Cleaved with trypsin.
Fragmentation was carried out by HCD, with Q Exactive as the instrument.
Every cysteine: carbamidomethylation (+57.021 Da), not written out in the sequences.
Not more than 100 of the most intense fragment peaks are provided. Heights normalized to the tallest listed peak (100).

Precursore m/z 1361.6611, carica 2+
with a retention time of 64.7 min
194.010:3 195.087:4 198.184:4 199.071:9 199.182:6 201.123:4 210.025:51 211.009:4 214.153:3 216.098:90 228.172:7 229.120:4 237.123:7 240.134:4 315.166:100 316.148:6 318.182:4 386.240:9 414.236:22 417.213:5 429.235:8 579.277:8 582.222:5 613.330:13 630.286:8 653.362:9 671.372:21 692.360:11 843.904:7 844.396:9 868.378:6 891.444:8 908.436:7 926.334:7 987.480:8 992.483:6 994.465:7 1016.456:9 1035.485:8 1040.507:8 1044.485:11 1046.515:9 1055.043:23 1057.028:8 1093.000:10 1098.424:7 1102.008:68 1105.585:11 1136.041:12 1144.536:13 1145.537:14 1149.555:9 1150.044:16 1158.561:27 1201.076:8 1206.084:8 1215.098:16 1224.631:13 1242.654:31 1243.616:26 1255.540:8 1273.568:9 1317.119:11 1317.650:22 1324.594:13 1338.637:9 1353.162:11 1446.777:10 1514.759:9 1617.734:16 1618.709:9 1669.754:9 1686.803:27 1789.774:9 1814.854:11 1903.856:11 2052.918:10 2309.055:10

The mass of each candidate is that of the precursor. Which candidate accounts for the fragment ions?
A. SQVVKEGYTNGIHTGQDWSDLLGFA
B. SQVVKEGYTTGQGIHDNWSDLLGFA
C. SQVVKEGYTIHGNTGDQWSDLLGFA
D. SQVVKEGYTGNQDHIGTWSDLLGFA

SQVVKEGYTIHGNTGDQWSDLLGFA, listed as C.

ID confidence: confident
Peak identities:
HG internal	195.087
b_2-NH3+	199.071
DL-CO internal	201.123
b_2+	216.098
VK internal	228.172
DL internal	229.120
y_2+	237.123
b_3+	315.166
SDL internal	316.148
LGF internal	318.182
a_4+	386.240
b_4+	414.236
SDLL internal	429.235
b_6-H2O+	653.362
b_6+	671.372
b_16++	843.904
b_8+	891.444
y_8+	908.436
b_18-NH3++	992.483
b_19-H2O++	1035.485
b_19++	1044.485
b_20-H2O++	1093.000
b_20++	1102.008
b_10+	1105.585
b_21-H2O++	1149.555
b_21-NH3++	1150.044
b_21++	1158.561
b_22-H2O++	1206.084
b_22++	1215.098
b_11-H2O+	1224.631
b_11+	1242.654
b_23++	1243.616
b_24++	1317.119
prec-NH3++	1353.162
b_14+	1514.759
y_15+	1617.734
b_16-NH3+	1669.754
b_16+	1686.803
b_17+	1814.854
y_21+	2309.055